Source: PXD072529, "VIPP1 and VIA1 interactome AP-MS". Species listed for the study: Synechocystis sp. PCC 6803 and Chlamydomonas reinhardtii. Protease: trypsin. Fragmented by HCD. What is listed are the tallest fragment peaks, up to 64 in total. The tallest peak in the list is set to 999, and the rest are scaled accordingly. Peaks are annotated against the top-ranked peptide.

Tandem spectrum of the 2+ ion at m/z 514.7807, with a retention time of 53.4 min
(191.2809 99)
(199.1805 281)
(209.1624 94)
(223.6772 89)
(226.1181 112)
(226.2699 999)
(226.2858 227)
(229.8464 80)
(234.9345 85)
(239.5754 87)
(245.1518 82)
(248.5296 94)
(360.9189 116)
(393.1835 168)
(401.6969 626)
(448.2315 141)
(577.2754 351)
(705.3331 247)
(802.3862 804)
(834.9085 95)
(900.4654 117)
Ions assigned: y3 +LC[Carbamidomethyl]R = 448.2315, y4 +E = 577.2754, y5 +Q = 705.3331, y6 +P = 802.3862, y6 2+ = 401.6969, y6-NH3 2+ = 393.1835, b2-H2O = 209.1624, a2 = 199.1805, PQ internal = 226.1181
Ranked matches:
1) LIPQELC[Carbamidomethyl]R [confident, 99%]
Formula: C44H77N13O13S
Explained intensity: 57%
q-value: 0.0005
Source protein: phosphoribosylglycinamide formyltransferase 1 (CHLRE_12g550700v5, A0A2K3D664)
Species: Chlamydomonas reinhardtii
Measured neutral mass: 1027.547 Da
Order not shown by the fragments: L6-R8